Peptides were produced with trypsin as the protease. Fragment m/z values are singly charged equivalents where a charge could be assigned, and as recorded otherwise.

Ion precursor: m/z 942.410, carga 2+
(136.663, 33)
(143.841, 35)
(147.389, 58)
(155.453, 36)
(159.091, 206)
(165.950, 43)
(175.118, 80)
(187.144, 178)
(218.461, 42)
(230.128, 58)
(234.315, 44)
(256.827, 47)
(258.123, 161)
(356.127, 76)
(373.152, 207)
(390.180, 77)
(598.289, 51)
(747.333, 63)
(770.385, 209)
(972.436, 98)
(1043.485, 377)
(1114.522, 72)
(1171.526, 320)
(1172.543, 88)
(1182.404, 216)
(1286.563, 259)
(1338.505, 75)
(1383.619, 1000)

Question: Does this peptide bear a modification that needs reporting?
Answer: No, there is none to report.

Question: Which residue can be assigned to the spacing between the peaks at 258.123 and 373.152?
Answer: It works out to 115.029, which fits aspartate (D) (residue mass 115.027).

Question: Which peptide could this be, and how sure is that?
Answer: WADQPDGAASDATFFER
Certainty: firm, 99%
Runners-up: none found

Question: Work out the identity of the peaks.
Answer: y1+ at 175.118, y4+ at 598.289, y6+ at 770.385, y8+ at 972.436, y9+ at 1043.485, y10+ at 1114.522, y11+ at 1171.526, y12+ at 1286.563, y13+ at 1383.619, b2+ at 258.123, b3+ at 373.152, y14-H2O++ at 747.333, a2+ at 230.128, imm. W at 159.091

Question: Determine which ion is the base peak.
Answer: Assignment for m/z 1383.619: y13+, i.e. the last 13 residues (PDGAASDATFFER), charge 1+.

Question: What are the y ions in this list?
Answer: y1, y4, y6, y8, y9, y10, y11, y12 and y13.